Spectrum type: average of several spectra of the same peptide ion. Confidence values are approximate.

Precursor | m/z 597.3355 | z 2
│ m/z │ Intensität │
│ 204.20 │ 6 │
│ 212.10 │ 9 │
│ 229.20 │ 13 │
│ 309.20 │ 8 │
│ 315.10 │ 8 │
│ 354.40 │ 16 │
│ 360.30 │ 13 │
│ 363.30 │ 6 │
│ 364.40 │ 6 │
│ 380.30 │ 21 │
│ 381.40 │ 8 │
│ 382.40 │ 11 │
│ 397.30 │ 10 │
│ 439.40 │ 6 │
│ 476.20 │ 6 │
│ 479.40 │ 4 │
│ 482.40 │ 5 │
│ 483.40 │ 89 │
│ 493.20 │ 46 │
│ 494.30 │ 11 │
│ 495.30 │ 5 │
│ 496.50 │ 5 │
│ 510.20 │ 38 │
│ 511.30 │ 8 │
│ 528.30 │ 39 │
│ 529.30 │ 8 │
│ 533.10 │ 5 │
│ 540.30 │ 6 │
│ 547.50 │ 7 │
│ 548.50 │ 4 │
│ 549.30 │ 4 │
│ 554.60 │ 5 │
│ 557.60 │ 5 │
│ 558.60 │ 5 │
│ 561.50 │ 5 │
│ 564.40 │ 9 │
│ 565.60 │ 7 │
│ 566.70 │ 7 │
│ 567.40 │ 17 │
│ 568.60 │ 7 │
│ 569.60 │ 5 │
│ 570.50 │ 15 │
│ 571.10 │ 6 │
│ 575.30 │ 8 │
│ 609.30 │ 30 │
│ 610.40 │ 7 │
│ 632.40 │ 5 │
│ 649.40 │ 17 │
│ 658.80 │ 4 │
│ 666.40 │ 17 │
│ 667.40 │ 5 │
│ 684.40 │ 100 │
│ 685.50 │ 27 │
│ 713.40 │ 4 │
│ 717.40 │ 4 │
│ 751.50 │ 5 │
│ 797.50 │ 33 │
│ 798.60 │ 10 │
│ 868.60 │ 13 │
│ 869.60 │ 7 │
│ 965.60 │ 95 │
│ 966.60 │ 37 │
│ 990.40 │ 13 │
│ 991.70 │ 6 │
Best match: NNPALVGPAGVGK (0.99)
Modifications: none | Elemental formula: C52H88N16O16 | Monoisotopic mass: 1192.6564 Da | Explained intensity: 76%
Fragment ions: 204.20 [y2], 360.30 [y4], 528.30 [y6], 684.40 [y8], 797.50 [y9], 868.60 [y10], 965.60 [y11], 483.40 [y11^2+], 540.30 [y12^2+], 229.20 [b2], 397.30 [b4], 510.20 [b5], 609.30 [b6], 666.40 [b7], 990.40 [b11], 212.10 [b2-NH3], 309.20 [b3-NH3], 380.30 [b4-NH3], 493.20 [b5-NH3], 649.40 [b7-NH3], 482.40 [a5], 381.40 [b4-NH3 iso1], 494.30 [b5-NH3 iso1], 529.30 [y6 iso1], 610.40 [b6 iso1], 685.50 [y8 iso1], 798.60 [y9 iso1], 869.60 [y10 iso1], 966.60 [y11 iso1]

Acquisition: This sample is of Schizosaccharomyces pombe origin. Frag. method: CID. Fragment masses are of low resolution, good to about 0.5 m/z.